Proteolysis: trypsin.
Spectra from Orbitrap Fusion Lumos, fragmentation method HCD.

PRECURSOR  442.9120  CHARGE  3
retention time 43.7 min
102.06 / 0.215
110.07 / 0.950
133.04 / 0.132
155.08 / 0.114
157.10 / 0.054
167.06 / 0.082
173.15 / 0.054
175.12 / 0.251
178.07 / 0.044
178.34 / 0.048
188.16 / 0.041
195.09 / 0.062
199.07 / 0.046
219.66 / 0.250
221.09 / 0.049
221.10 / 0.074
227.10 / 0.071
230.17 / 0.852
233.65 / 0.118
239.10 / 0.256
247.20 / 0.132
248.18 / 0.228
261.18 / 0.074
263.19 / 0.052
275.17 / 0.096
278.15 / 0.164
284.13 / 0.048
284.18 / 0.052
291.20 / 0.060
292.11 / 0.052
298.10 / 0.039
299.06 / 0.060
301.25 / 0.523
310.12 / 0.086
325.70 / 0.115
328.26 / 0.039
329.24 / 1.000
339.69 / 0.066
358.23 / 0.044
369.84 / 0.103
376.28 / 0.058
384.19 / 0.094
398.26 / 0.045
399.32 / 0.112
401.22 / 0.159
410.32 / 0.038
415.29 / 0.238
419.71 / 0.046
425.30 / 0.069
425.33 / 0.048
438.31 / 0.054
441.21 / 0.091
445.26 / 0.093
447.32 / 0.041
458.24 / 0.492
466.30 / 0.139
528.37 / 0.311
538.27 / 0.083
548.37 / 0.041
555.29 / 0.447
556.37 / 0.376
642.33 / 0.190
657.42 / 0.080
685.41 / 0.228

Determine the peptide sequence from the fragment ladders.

The neutral mass calculated from the precursor m/z 442.9120 and charge 3+ is 1325.714 Da.

We read the y series from the C-terminus, starting from water plus a proton (19.018):
y1 175.12: +156.10 = R
y3 401.22: +226.10 = a gap, perhaps E + P
y4 458.24: +57.02 = G
y5 555.29: +97.05 = P
y6 642.33: +87.04 = S
Last y ion to MH+: 684.39 = an unresolved gap

b ions, from the N-terminus, starting at a proton (1.007):
b1 329.24: +328.23 = V with the terminal +229.16
b3 556.37: +227.13 = a gap, perhaps A + R, or L/I + N, or Q + V
b4 685.41: +129.04 = E

Putting the steps together: (tmt)-V{227.13}ESPG{226.10}R. This is not a full sequence.

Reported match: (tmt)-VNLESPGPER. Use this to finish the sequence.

Gap 227.13 -> NL (227.127)
Gap 226.10 -> PE (226.095)
Whole peptide: calculated 1325.714 Da, measured 1325.714.

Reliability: confident, 99%
Marked peaks:
| m/z | ion |
|---|---|
| 102.06 | Imm-E |
| 155.08 | int PG |
| 175.12 | y_1+ |
| 227.10 | int PE |
| 230.17 | intact tag |
| 278.15 | y_5++ |
| 284.13 | int GPE |
| 301.25 | a_1+ |
| 329.24 | b_1+ |
| 384.19 | y_3-NH3+ |
| 401.22 | y_3+ |
| 415.29 | a_2+ |
| 441.21 | y_4-NH3+ |
| 458.24 | y_4+ |
| 528.37 | a_3+ |
| 538.27 | y_5-NH3+ |
| 555.29 | y_5+ |
| 556.37 | b_3+ |
| 642.33 | y_6+ |
| 657.42 | a_4+ |
| 685.41 | b_4+ |